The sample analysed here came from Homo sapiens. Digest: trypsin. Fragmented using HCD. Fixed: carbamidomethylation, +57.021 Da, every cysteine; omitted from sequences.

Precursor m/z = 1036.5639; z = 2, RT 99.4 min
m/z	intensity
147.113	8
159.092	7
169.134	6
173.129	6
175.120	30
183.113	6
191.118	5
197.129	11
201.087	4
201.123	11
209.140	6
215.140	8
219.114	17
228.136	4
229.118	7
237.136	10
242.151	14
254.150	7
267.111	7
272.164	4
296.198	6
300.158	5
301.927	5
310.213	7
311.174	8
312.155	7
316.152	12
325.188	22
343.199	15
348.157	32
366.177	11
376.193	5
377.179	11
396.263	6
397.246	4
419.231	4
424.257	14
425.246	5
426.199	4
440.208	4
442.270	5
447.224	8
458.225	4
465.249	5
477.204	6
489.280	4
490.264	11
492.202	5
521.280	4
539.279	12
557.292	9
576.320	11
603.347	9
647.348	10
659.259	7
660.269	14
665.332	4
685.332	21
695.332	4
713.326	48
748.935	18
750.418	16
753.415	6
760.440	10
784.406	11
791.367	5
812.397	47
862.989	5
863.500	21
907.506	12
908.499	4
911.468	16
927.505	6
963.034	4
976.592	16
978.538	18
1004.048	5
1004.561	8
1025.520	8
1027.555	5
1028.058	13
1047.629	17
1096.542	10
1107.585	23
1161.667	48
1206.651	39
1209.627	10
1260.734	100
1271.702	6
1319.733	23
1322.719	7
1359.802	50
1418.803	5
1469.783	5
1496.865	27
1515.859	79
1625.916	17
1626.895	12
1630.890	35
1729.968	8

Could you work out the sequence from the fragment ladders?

For precursor m/z 1036.5639 and charge 2+: neutral mass 2071.113 Da.

y ions, from the C-terminus, starting at water plus a proton (19.018):
y1 175.120: +156.102 = R
y3 377.179: +202.059 = a gap that fits A + M, or D + S (order open)
y4 490.264: +113.085 = L/I
y5 603.347: +113.083 = L/I
y6 750.418: +147.071 = F
y7 863.500: +113.082 = L/I
y8 976.592: +113.092 = L/I
y9 1047.629: +71.037 = A
y10 1161.667: +114.038 = N
y11 1260.734: +99.067 = V
y12 1359.802: +99.068 = V
y13 1496.865: +137.063 = H
y14 1625.916: +129.051 = E
Difference between MH+ and the last y ion: 446.20 = an unread stretch

The b-ion series, read from the N-terminus, with a start of 1.007 (one proton):
b2 219.114: +218.107 = a gap that fits A + F (order open)
b3 348.157: +129.043 = E
b4 447.224: +99.067 = V
b6 713.326: +266.102 = a gap that fits E + H (order open)
b7 812.397: +99.071 = V
b8 911.468: +99.071 = V
b9 1025.520: +114.052 = N
b10 1096.542: +71.022 = A
b11 1209.627: +113.085 = L/I
b12 1322.719: +113.092 = L/I
b13 1469.783: +147.064 = F

Combined: <gap 218.107>EVEHVVNALLFLL<gap 202.059>R. These steps give only the mass of each gap. L stands for leucine or isoleucine, which have the same mass.

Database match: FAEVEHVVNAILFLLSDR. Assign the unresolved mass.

FA weighs 218.106, for the gap of 218.107.
SD weighs 202.059, for the gap of 202.059.
Peptide mass: 2071.110 Da (calculated).

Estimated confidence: 0.99
Peak annotations: 175.120: y1; 377.179: y3; 490.264: y4; 603.347: y5; 750.418: y6; 863.500: y7; 976.592: y8; 1047.629: y9; 1161.667: y10; 1260.734: y11; 1359.802: y12; 1496.865: y13; 748.935: y13 2+; 1625.916: y14; 862.989: y15 2+; 927.505: y16 2+; 963.034: y17 2+; 219.114: b2; 348.157: b3; 447.224: b4; 713.326: b6; 812.397: b7; 911.468: b8; 1025.520: b9; 1096.542: b10; 1209.627: b11; 1322.719: b12; 1469.783: b13; 191.118: a2; 419.231: a4; 685.332: a6; 784.406: a7; 1027.555: precursor-H2O 2+; 1028.058: precursor-NH3 2+; 173.129: int. LS-CO; 183.113: int. LS-H2O; 201.087: int. AE; 201.123: int. LS; 209.140: int. HV-CO; 229.118: int. EV; 237.136: int. HV; 267.111: int. EH; 300.158: int. AEV; 316.152: int. LSD; 366.177: int. VEH; 465.249: int. VEHV